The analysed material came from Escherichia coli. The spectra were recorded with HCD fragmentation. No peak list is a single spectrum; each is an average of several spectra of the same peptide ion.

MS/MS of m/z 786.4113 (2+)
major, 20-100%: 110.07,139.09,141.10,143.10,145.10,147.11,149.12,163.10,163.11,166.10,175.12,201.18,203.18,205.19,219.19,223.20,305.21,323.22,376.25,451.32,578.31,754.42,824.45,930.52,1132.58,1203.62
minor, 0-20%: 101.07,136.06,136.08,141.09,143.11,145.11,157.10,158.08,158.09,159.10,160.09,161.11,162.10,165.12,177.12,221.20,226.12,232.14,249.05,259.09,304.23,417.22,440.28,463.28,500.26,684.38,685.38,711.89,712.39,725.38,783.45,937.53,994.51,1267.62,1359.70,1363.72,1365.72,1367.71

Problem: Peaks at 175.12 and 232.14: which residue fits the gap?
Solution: They sit 57.02 apart, and that matches glycine (G) (residue mass 57.02).

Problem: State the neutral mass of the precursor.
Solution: 1570.808 Da, the result of (m/z minus 1.00728) times 2.

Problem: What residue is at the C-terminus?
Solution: R = arginine.

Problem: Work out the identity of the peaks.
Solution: y(1) +R = 175.12, y(2) +G = 232.14, y(4) +GQ = 417.22, y(9) = 994.51, b(1) +[iTRAQ8plex]-A = 376.25, b(2) +S = 463.28, b(3) +D = 578.31, b(4) +F = 725.38, b(5) +V = 824.45, b(6) +L = 937.53, y(1)-NH3 = 158.09, y(5)-CH4SO = 500.26, y(7)-CH4SO = 684.38, y(8)-CH4SO = 783.45, y(9)-CH4SO = 930.52, y(11)-CH4SO = 1132.58, prec-CH4SO^2 = 754.42, immonium Q = 101.07, tag ion = 305.21, y(7)-CH4SO iso1 = 685.38

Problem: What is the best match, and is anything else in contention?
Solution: [iTRAQ8plex]-ASDFVLAM[Oxidation]GQGR
Match confidence: 99%

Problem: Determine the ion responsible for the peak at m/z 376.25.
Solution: m/z 376.25, ion b(1), the first residue (A), charge 1+.

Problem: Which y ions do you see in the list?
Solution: y1, y2, y4 and y9.

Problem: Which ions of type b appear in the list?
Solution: b1, b2, b3, b4, b5 and b6.